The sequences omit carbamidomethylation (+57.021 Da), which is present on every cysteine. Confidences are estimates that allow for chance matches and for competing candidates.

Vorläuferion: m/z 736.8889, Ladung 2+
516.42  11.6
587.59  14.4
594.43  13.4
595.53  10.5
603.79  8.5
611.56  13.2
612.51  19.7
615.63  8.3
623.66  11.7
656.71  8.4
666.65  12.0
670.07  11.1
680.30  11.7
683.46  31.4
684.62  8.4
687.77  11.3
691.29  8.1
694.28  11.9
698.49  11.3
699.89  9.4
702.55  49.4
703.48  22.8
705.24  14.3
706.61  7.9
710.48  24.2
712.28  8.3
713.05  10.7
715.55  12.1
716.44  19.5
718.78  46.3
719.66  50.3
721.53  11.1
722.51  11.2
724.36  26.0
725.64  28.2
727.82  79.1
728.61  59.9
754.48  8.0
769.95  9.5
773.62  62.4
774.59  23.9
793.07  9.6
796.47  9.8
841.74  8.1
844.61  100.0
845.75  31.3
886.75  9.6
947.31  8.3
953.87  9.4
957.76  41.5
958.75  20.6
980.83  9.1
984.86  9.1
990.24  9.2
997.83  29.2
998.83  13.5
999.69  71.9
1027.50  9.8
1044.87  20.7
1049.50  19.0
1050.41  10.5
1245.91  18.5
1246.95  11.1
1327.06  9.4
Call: LNSNSLAADANALAK
ID confidence: 99%
PTMs: none
Molecular formula: C61H105N19O23
Theoretical neutral mass: 1471.7631 Da
Share of listed intensity explained: 43%
Bonds covered: 7 of 14
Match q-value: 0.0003
Residues the ladder does not order: L1-N2, S3-N4, A10-K15
Peak labels: 516.42 [b5], 587.59 [y6], 611.56 [b6-H2O], 612.51 [b6-NH3], 623.66 [y13²⁺], 702.55 [y7], 703.48 [y7 iso1], 727.82 [precursor-H2O²⁺], 754.48 [b8-NH3], 773.62 [y8], 774.59 [y8 iso1], 844.61 [y9], 845.75 [y9 iso1], 886.75 [b9], 957.76 [y10], 958.75 [y10 iso1], 1044.87 [y11], 1245.91 [y13], 1246.95 [y13 iso1]

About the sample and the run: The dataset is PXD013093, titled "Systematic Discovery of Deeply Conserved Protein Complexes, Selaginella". The sample under study is from Selaginella moellendorffii. Experimental condition: run type: fraction series; material: green tissue; extract: native protein extract, size exclusion chromatography; fraction: SEC fraction 30. Protease used: trypsin. Note that the instrument was Orbitrap Fusion Lumos. Fragment tolerance: 0.5 m/z.